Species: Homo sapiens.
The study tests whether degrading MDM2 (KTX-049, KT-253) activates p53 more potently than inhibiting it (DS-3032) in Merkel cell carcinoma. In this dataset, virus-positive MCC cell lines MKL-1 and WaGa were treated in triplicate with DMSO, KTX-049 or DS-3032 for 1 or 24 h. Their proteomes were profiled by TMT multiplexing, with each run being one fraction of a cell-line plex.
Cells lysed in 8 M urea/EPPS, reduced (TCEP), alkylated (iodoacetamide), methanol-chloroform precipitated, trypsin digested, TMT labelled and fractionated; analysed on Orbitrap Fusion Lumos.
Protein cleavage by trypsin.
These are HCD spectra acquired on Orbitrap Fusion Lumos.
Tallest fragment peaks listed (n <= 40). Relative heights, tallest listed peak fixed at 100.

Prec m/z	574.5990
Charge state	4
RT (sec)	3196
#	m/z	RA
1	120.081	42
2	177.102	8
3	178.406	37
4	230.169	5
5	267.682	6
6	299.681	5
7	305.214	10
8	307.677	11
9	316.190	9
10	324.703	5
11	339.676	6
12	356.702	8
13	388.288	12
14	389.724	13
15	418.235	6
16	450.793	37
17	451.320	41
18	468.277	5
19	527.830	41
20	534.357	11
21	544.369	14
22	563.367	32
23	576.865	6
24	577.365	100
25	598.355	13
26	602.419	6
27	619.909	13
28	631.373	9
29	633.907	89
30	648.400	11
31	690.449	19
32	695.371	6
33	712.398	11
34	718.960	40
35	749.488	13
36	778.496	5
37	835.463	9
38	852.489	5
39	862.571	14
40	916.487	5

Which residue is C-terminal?
The residue is lysine (K).

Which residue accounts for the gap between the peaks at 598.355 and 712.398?
Delta = 114.043; match: asparagine (N) (residue mass 114.043).

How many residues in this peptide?
The peptide has 12 residues.

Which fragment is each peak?
120.081 [F immonium]; 267.682 [y2-CH4SO++]; 299.681 [y2++]; 305.214 [whole tag]; 324.703 [y3-CH4SO++]; 356.702 [y3++]; 450.793 [b2++]; 451.320 [y1]; 468.277 [b1]; 527.830 [b4++]; 534.357 [y2-CH4SO]; 577.365 [b5++]; 598.355 [y2]; 633.907 [b6++]; 648.400 [y3-CH4SO]; 690.449 [b7++]; 695.371 [y3-NH3]; 712.398 [y3]; 718.960 [b8++]; 852.489 [y5-CH4SO]; 916.487 [y5]

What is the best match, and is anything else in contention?
(+304.21)-YK(+304.21)PGVLLGFNM(+15.99)K(+304.21)
Estimated probability: 0.99
Other possibilities: none close

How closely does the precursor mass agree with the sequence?
Against the calculated m/z of 574.5983, the error is +1.2 ppm.

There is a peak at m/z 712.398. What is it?
The annotation at m/z 712.398 is y3, which stands for the last 3 residues (NMK), charge 1+.

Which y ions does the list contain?
y1, y2, y3 and y5.

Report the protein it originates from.
Activity-dependent neuroprotector homeobox protein (ADNP, Q9H2P0), residues 818 to 829.